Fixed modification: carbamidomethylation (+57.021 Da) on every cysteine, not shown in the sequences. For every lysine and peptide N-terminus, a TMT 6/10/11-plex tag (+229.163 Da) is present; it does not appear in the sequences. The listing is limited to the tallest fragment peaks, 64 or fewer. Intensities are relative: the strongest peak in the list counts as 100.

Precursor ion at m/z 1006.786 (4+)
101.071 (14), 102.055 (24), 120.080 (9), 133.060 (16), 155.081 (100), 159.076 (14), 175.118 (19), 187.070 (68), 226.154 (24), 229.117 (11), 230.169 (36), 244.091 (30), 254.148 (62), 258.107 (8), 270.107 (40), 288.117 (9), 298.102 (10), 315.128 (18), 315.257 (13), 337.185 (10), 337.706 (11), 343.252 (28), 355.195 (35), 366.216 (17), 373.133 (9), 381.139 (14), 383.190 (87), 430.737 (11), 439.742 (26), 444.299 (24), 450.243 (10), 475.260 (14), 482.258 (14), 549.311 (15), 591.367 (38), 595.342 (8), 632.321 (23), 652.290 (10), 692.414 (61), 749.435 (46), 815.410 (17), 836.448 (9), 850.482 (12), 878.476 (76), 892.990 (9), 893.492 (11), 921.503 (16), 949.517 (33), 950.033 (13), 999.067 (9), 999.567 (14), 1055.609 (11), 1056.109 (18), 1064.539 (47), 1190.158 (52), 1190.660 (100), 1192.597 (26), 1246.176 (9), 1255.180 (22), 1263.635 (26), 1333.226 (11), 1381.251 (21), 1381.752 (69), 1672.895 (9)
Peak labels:
175.118 y1
450.243 y3
549.311 y4
815.410 y6
836.448 y11^2+
892.990 y12^2+
999.067 y14^2+
1055.609 y15^2+
1190.158 y18^2+
1381.251 y22^2+
343.252 b1
444.299 b2
591.367 b3
692.414 b4
749.435 b5
878.476 b6
949.517 b7
1064.539 b8
1192.597 b9
1263.635 b10
1246.176 y19-17^2+
315.257 a1
850.482 a6
254.148 int(PGV)
258.107 int(GEA)
270.107 int(PGD)
288.117 int(TGE)
315.128 int(ADQ)
373.133 int(GEAD)
383.190 int(PGVE)
482.258 int(PGDIV)
595.342 int(PGDIVL)
101.071 imm Q
102.055 imm E
120.080 imm F
230.169 tag ion
893.492 y12^2+ 13C
999.567 y14^2+ 13C
1056.109 y15^2+ 13C
1190.660 y18^2+ 13C
Peptide matches: {"ITFTGEADQAPGVEPGDIVLLLQEKEHEVFQR": "99%"}
Modifications: only the fixed ones
Molecular formula: C175[13C]8H289N43[15N]2O56
Matched intensity: 65%
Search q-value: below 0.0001
Protein match: DnaJ homolog subfamily A member 2 (Dnaja2, Q9QYJ0)
Location: 231-262
Observed mass: 4023.115 Da

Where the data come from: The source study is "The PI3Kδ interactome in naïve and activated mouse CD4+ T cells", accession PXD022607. Sample source (organism): Mus musculus. The sample: material: CD4+ T cell blasts; extract: streptavidin affinity purification; mixed: p110δ-AviTag vs control pull-down, unstimulated vs TCR-stimulated. The protease here was trypsin. Data were collected with HCD fragmentation on Q Exactive Plus.